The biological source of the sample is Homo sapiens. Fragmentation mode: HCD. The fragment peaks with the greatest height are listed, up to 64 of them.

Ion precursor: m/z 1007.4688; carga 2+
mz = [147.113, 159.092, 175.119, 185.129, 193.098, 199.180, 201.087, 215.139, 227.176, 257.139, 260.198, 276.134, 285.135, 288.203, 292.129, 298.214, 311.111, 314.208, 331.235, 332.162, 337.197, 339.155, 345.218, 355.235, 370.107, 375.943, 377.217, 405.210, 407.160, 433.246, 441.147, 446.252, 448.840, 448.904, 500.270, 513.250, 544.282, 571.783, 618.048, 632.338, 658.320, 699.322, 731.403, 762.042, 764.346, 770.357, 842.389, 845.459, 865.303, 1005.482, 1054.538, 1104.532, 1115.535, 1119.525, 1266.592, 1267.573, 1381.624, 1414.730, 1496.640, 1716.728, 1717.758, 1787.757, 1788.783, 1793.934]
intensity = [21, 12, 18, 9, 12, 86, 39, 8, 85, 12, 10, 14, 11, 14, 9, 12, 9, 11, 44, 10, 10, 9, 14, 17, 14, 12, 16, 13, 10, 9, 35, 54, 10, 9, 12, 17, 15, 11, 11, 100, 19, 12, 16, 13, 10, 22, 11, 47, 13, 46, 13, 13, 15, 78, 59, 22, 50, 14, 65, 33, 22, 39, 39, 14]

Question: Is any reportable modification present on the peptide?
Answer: Affirmative: carbamidomethylation on C10.

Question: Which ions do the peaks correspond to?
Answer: y1 147.11, y2 260.20, y3 331.24, y4 446.25, y5 632.34, y6 731.40, y7 845.46, y8 1005.48, y9 1119.53, y10 1266.59, y11 1381.62, y12 1496.64, y14 1716.73, y15 1787.76, b2 227.18, b3 298.21, b4 355.24, y3-17 314.21, a2 199.18, LA internal 185.13, AGY internal 292.13, LAGY internal 405.21, imm W 159.09

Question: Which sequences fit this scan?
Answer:
1. LLAGYDDFNC[Carbamidomethyl]NVWDALK (almost certain, 99%)

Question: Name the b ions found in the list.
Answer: b2, b3 and b4.

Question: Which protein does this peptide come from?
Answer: Guanine nucleotide-binding protein G(I)/G(S)/G(T) subunit beta-1 (GNB1, P62873), residues 285 to 301.

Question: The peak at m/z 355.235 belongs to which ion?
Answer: At m/z 355.235 the ion is b4, which denotes the first 4 residues (LLAG), charge 1+.